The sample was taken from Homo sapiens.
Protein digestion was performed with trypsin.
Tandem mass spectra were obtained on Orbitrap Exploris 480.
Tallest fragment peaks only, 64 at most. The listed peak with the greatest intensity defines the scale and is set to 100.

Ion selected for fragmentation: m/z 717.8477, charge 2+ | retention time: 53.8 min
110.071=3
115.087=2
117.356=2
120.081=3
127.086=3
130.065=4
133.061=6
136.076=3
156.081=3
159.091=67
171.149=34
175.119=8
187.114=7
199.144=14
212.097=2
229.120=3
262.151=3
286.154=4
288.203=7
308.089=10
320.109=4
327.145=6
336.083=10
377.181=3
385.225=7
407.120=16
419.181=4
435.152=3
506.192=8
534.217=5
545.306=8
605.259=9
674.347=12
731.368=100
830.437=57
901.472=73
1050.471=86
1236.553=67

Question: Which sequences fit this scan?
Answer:
1. VVWC[Methylthio]AVGEQELR (high)

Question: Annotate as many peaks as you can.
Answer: 159.091 = imm(W), 171.149 = a2+, 175.119 = y1+, 199.144 = b2+, 286.154 = internal VW, 288.203 = y2+, 308.089 = internal WC[Methylthio]-CO, 320.109 = internal C[Methylthio]AV, 336.083 = internal WC[Methylthio], 385.225 = b3+, 407.120 = internal WC[Methylthio]A, 435.152 = internal VWC[Methylthio], 506.192 = internal VWC[Methylthio]A, 534.217 = b4+, 545.306 = y4+, 605.259 = b5+, 674.347 = y5+, 731.368 = y6+, 830.437 = y7+, 901.472 = y8+, 1050.471 = y9+, 1236.553 = y10+